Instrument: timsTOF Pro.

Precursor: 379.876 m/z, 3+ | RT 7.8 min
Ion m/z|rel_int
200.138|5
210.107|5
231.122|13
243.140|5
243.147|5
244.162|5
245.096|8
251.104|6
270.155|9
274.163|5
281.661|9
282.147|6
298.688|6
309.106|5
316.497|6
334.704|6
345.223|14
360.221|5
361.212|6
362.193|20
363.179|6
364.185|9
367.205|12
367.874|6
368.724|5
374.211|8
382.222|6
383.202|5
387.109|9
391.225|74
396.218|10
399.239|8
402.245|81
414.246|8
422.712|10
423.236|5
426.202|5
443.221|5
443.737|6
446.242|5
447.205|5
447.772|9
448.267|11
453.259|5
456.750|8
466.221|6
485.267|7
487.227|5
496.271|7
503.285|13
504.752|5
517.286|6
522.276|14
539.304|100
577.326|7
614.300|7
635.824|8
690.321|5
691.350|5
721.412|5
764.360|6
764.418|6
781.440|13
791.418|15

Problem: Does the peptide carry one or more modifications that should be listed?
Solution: None.

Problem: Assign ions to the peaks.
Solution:
345.223: y3 +IGR
402.245: y4 +G
539.304: y5 +H
270.155: y5^2+
781.440: y8 +GGK
391.225: y8^2+
522.276: y5-17
764.418: y8-17
503.285: y10-18^2+
243.147: int. GGK

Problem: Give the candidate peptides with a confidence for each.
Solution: NEIGGKHGIGR
ID confidence: 0.99